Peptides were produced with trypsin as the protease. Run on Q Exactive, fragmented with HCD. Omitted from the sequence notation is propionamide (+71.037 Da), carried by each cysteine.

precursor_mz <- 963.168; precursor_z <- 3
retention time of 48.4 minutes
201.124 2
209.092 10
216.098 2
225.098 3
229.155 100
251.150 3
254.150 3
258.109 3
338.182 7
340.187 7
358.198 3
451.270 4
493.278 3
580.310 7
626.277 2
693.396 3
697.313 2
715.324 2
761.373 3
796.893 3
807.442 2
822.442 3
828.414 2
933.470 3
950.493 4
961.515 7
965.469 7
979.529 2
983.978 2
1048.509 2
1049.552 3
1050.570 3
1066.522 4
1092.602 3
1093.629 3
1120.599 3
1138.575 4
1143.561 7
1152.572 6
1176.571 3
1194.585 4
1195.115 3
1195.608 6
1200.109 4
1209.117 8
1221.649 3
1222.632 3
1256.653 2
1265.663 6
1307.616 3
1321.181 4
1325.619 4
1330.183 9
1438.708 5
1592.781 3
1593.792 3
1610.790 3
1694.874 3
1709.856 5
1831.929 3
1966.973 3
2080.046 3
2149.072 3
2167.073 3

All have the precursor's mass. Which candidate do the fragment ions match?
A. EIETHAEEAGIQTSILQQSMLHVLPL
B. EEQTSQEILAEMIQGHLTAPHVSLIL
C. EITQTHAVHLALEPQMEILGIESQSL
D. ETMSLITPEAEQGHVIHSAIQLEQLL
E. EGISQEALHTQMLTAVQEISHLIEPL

(E)
Ion matches (b and y): 2 for A, 1 for B, 0 for C, 0 for D and 19 for E.

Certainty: confident
Fragment matches: int(IS) 201.124, int(SQ) 216.098, int(SH) 225.098, y_2 229.155, int(LH) 251.150, int(QE) 258.109, int(ISH) 338.182, y_3-H2O 340.187, y_3 358.198, int(ISHL) 451.270, int(HLIE) 493.278, b_6-H2O 626.277, b_7-H2O 697.313, b_7 715.324, b_14-H2O++ 761.373, b_15-H2O++ 796.893, b_8 828.414, b_9 965.469, b_18++ 983.978, b_10-H2O 1048.509, b_10 1066.522, b_21-H2O++ 1143.561, b_21++ 1152.572, b_11-H2O 1176.571, b_11 1194.585, b_22-H2O++ 1200.109, b_22++ 1209.117, b_23-H2O++ 1256.653, b_23++ 1265.663, b_12-H2O 1307.616, b_24-H2O++ 1321.181, b_12 1325.619, b_24++ 1330.183, b_13 1438.708, b_15-H2O 1592.781, b_15-H2O M+1 1593.792, b_15 1610.790, b_16 1709.856, b_18 1966.973, b_19 2080.046, b_20-H2O 2149.072, b_20 2167.073